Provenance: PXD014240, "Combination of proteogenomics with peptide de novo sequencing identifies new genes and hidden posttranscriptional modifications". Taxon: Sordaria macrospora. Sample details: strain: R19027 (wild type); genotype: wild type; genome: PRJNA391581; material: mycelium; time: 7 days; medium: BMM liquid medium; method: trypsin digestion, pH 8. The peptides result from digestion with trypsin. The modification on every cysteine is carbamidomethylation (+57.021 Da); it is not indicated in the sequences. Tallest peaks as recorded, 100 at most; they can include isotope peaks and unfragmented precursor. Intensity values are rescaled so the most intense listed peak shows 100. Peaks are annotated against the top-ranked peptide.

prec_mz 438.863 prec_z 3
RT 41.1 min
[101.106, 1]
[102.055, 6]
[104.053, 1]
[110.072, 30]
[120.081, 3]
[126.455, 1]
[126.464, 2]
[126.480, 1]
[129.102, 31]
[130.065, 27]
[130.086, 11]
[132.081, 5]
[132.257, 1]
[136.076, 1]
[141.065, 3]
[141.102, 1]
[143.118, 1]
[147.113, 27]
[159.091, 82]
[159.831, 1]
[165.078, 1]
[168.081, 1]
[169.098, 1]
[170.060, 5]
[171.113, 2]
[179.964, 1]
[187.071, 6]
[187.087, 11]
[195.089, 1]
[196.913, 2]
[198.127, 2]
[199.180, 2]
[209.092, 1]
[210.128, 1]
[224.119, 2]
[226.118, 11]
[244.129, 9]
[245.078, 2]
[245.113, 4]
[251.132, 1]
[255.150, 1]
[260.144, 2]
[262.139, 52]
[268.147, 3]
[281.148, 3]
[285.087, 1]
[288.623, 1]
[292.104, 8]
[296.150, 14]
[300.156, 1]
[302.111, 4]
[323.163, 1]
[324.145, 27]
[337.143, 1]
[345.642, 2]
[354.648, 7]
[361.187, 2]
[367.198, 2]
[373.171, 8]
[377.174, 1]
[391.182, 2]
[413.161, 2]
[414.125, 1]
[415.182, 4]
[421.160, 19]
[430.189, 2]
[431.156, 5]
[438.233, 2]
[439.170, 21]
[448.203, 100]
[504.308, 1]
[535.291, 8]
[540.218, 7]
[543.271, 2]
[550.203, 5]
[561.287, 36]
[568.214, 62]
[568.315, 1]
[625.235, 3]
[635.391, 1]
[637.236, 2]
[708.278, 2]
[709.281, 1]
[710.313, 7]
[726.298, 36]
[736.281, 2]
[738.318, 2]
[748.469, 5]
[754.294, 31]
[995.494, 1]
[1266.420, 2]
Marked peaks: 147.113 [y1]; 262.139 [y2]; 391.182 [y3]; 448.203 [y4]; 561.287 [y5]; 281.148 [y5 2+]; 324.145 [b2]; 568.214 [b4]; 754.294 [b5]; 129.102 [y1-H2O]; 130.086 [y1-NH3]; 244.129 [y2-H2O]; 245.113 [y2-NH3]; 373.171 [y3-H2O]; 187.087 [y3-H2O 2+]; 430.189 [y4-H2O]; 421.160 [b3-H2O]; 550.203 [b4-H2O]; 736.281 [b5-H2O]; 296.150 [a2]; 540.218 [a4]; 726.298 [a5]; 143.118 [internal-LG-CO]; 171.113 [internal-LG]; 187.071 [internal-GE]; 245.078 [internal-DE]; 300.156 [internal-LGE]; 302.111 [internal-WD]; 415.182 [internal-LGED]; 431.156 [internal-WDE]; 101.106 [immonium K]; 102.055 [immonium E]; 110.072 [immonium H]; 159.091 [immonium W]
Proposed peptide: HWDEWLGEDK [99%]
PTMs: none | Chemical formula: C60H79N15O19 | Calculated mass: 1313.5677 Da | Share of listed intensity explained: 78% | Bond coverage: 7 of 9 | From protein: Dipeptidyl-peptidase V (SMACR_04565, A0A8S9A5Q7) | Protein positions: 202-211 | Observed mass: 1313.567 Da | Order taken from the database: H1-W2, D3-E4